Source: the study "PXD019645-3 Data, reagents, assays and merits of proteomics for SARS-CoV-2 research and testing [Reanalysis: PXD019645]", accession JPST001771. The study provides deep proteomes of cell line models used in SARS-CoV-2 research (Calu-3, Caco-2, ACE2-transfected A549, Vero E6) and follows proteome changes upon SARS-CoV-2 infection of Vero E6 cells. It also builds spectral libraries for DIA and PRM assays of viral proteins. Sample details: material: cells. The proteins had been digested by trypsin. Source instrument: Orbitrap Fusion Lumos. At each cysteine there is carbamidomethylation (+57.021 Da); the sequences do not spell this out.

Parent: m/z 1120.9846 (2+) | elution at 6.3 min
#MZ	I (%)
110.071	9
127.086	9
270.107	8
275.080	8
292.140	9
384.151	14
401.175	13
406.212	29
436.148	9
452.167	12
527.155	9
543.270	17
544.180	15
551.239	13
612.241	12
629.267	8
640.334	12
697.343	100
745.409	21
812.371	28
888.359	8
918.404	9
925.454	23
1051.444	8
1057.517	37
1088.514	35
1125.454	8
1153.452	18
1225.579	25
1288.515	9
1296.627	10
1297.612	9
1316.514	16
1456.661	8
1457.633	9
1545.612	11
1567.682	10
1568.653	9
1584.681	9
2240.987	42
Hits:
* GPDNCIQCAHYIDGPHCVK	high, 99%
Formula: C93H141N29O30S3; Calculated mass: 2239.9561 Da; Bonds covered: 12 of 18; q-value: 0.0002; Order taken from the database: G1-D3, I6-Q7, G14-P15, C17-K19
Fragment matches: 110.07 (imm. H), 127.09 (a2), 270.11 (b3), 275.08 (internal NC), 292.14 (internal GPH), 384.15 (b4), 406.21 (y3), 452.17 (internal GPHC), 527.16 (b5-NH3), 543.27 (y4), 544.18 (b5), 697.34 (y6), 812.37 (y7), 925.45 (y8), 1088.51 (y9), 1125.45 (a10), 1153.45 (b10), 1225.58 (y10), 1288.52 (a11), 1296.63 (y11), 1316.51 (b11), 1456.66 (y12), 1567.68 (y13-NH3)